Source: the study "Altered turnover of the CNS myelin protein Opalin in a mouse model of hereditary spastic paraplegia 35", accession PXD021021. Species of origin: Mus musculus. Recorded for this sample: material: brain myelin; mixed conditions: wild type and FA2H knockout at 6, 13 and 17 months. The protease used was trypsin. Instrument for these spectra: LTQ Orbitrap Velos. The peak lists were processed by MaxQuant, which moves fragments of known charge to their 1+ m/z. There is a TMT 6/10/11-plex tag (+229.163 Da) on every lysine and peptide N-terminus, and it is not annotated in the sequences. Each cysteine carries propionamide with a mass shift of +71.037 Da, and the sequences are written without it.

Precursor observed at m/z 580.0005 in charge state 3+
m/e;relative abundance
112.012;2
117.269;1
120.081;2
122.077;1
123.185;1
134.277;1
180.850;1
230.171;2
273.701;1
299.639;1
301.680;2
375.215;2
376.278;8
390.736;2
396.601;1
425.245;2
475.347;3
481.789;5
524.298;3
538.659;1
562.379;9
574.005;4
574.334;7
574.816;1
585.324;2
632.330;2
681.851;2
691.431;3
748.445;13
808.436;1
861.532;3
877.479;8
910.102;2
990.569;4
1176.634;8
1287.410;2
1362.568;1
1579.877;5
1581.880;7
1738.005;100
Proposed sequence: RSEFQLGESVK, probability 99%
Modifications: only the fixed ones; Calculated monoisotopic mass: 1736.9827 Da; Precursor error: -1.7 ppm; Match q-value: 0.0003; Protein: Guanine nucleotide-binding protein subunit alpha-12 (Gna12, P27600); Position in protein: 168-178; Residues the ladder does not order: R1-E3
Peak assignments: 120.08 immonium F, 230.17 cleaved tag, 301.68 b3^2, 375.22 b4^2, 376.28 y1, 475.35 y2, 524.30 b7^2, 562.38 y3, 574.01 p-H2O^3, 574.33 p-NH3^3, 585.32 b3-NH3, 632.33 b9^2, 691.43 y4, 748.45 y5, 861.53 y6, 877.48 b5, 990.57 b6, 1176.63 b8, 1738.01 p